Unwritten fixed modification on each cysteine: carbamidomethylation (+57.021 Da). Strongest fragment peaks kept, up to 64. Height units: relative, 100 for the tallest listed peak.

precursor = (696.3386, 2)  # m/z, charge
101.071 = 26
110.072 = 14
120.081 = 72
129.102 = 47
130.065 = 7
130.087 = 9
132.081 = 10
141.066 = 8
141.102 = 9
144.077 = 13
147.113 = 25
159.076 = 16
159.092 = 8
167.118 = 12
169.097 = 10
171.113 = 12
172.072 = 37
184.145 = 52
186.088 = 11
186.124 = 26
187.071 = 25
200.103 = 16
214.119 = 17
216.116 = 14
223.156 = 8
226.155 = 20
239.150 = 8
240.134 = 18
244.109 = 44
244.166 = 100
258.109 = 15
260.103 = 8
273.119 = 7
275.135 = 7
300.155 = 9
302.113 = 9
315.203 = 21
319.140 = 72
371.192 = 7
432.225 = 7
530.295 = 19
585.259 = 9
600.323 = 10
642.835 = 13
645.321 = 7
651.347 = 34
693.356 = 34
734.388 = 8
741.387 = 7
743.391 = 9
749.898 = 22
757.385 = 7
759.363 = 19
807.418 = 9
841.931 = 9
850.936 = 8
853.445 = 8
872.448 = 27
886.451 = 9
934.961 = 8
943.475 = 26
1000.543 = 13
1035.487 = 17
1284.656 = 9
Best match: GWLGFNK(succ)EQGR
Estimated confidence: very weak, 25%
Neutral mass: 1390.663 Da
Peak annotations:
- Q immonium, 101.071
- F immonium, 120.081
- W immonium, 159.092
- a2, 216.116
- b2, 244.109
- y8, 1035.487

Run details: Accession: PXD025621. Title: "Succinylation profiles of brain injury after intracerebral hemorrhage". Sample species: Mus musculus. Experimental condition: strain: C57BL/6; material: brain tissue; treatment: sham (saline injection); time: 3 days after surgery; extract: succinyllysine-enriched peptides. Digestion: trypsin. Mass spectrometer Q Exactive HF, fragmentation HCD.